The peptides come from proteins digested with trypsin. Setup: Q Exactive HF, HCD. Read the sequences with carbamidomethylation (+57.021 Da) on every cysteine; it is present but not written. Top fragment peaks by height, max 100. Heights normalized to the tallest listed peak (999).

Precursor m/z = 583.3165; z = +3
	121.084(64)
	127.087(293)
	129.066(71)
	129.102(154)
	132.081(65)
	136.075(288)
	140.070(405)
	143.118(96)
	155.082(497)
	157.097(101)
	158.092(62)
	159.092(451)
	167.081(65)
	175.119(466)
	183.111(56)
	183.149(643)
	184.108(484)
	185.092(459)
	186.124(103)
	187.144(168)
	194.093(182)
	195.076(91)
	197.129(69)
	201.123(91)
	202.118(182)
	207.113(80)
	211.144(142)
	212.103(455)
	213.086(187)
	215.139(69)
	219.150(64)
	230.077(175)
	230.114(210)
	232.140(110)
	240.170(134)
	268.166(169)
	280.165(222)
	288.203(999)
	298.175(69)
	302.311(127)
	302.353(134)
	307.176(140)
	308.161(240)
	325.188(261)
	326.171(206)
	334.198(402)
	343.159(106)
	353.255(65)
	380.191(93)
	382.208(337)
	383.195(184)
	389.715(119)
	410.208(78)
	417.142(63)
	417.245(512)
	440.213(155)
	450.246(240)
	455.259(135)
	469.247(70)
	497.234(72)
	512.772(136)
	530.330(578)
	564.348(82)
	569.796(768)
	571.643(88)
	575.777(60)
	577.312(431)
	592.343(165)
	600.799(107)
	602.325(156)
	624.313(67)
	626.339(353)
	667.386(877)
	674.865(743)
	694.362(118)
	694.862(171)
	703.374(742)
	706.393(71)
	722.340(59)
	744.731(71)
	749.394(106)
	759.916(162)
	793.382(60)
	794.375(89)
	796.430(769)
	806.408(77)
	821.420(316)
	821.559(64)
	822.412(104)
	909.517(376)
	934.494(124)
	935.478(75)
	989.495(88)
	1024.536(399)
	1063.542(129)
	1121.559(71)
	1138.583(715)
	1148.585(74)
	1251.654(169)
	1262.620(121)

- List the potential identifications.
  1) QTLGPINDLEHLELR, probability 0.99

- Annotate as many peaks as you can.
  127.087 int GP-CO; 155.082 int GP; 158.092 y1-NH3; 175.119 y1; 183.149 int PI-CO; 187.144 int TL-CO; 197.129 int TL-H2O; 202.118 a2; 211.144 int PI; 212.103 b2-H2O; 213.086 b2-NH3; 215.139 int TL; 230.077 int ND; 230.114 b2; 268.166 int LGP; 288.203 y2; 325.188 b3-H2O; 326.171 b3-NH3; 334.198 y5++; 343.159 int IND; 380.191 int LEH; 382.208 b4-H2O; 383.195 b4-NH3; 389.715 y6-H2O++; 417.245 y3; 440.213 int PIND; 455.259 y7++; 512.772 y8++; 530.330 y4; 569.796 y9++; 577.312 parent-H2O+++; 592.343 b6-H2O; 600.799 b11-H2O++; 626.339 y10++; 667.386 y5; 674.865 y11++; 694.362 y12-H2O++; 694.862 y12-NH3++; 703.374 y12++; 706.393 b7-H2O; 759.916 y13++; 796.430 y6; 821.420 b8-H2O; 909.517 y7; 934.494 b9-H2O; 935.478 b9-NH3; 1024.536 y8; 1063.542 b10-H2O; 1121.559 y9-NH3; 1138.583 y9; 1251.654 y10

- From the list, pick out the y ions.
  y1, y2, y3, y4, y5, y6, y7, y8, y9, y10, y11, y12 and y13.

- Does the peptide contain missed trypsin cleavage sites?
  None present.

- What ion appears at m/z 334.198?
  m/z 334.198 is due to y5++, that is, the last 5 residues (HLELR), charge 2+.